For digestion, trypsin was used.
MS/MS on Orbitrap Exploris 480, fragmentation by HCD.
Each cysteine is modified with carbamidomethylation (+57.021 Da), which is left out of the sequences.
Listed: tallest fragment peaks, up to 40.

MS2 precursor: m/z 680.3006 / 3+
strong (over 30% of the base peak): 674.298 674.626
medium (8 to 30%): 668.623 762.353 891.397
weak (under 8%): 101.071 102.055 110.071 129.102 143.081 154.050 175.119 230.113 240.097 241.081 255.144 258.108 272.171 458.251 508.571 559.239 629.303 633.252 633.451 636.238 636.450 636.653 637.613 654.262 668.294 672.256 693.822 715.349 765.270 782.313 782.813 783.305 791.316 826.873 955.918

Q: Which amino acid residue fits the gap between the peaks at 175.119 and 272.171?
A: The interval measures 97.052 and matches proline (P), residue mass 97.053.

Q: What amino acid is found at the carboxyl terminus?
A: R, arginine.

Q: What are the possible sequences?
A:
#1 QEEEHEQREEQEWPR, probability 99%

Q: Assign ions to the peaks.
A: {"prec-NH3^3": 674.626, "prec-H2O^3": 674.298, "y13^2": 891.397, "y11^2": 762.353, "y9^2": 629.303, "y10^2": 693.822, "immonium E": 102.055, "immonium H": 110.071, "y12^2": 826.873, "y14^2": 955.918, "a1": 101.071, "b2-NH3": 241.081, "b12^2": 791.316, "b12-NH3^2": 782.813, "y3": 458.251, "b10-NH3^2": 654.262, "y1": 175.119, "a2": 230.113, "b12-H2O^2": 782.313, "y14^3": 637.613, "y2-NH3": 255.144, "b2": 258.108, "y5": 715.349, "b2-H2O": 240.097, "y2": 272.171, "b6-NH3": 765.270}